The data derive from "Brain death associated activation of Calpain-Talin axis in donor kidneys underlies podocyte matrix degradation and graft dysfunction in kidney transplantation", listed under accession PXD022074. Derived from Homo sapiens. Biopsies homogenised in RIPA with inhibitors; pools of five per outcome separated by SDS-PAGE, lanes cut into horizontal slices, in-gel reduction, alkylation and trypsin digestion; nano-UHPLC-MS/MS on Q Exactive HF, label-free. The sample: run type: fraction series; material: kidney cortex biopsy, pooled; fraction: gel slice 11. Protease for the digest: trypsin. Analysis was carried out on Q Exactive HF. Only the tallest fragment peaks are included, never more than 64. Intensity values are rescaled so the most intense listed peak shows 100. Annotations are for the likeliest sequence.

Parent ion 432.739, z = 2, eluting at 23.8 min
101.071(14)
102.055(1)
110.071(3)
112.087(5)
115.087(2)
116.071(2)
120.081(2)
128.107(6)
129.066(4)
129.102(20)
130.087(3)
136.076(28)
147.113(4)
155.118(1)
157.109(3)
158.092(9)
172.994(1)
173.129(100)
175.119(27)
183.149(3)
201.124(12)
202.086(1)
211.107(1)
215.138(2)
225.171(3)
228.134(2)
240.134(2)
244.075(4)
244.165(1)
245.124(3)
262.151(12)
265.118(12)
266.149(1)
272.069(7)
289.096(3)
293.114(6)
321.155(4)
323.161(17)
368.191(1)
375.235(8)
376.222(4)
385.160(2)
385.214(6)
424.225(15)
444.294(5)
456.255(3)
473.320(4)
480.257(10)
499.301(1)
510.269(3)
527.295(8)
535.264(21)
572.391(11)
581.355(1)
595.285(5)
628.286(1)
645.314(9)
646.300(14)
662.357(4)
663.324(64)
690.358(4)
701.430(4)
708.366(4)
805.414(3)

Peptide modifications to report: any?
No, nothing to report.

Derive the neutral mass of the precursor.
Result 863.463 Da; calc: (m/z − 1.00728) × 2.

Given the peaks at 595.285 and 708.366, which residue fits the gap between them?
A gap of 113.081 fits leucine or isoleucine (L/I), residue mass 113.084.

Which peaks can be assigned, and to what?
mz,ion
175.119,y1 +R
480.257,y4 +AAY
595.285,y5 +D
708.366,y6 +L
456.255,b4
527.295,b5 +A
690.358,b6 +Y
157.109,y1-H2O
158.092,y1-NH3
321.155,y2-NH3
368.191,b3-NH3
510.269,b5-NH3
499.301,a5
424.225,prec-NH3++
112.087,imm(R-NH3)
136.076,imm(Y)

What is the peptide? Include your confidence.
RLDAAYR (very high)

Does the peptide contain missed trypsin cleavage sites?
Uncut after R1; total 1.

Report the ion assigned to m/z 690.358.
The identity of the m/z 690.358 peak is b6: the first 6 residues (RLDAAY), charge 1+.